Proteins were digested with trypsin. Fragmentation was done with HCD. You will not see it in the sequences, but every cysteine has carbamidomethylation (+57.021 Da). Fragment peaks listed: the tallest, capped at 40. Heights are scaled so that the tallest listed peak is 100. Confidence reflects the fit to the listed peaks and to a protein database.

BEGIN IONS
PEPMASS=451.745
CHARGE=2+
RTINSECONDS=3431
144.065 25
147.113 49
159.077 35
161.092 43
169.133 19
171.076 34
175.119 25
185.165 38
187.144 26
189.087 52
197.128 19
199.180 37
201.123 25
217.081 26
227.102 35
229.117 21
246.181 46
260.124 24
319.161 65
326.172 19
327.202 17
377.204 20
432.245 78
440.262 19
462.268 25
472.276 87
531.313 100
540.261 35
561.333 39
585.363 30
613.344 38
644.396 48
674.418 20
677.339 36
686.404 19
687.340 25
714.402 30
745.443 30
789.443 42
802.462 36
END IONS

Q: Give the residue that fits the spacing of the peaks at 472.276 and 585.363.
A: Here the gap is 113.087, a match for leucine or isoleucine (L/I) with its residue mass of 113.084.

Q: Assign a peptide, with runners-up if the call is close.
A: TSELPEVK
Probability correct: 0.99

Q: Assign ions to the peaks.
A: {"472.276": "y(4)", "189.087": "b(2)", "147.113": "y(1)", "246.181": "y(2)", "161.092": "a(2)", "171.076": "b(2)-H2O", "714.402": "y(6)", "585.363": "y(5)", "326.172": "internal PEV"}

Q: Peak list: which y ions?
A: y1, y2, y4, y5 and y6.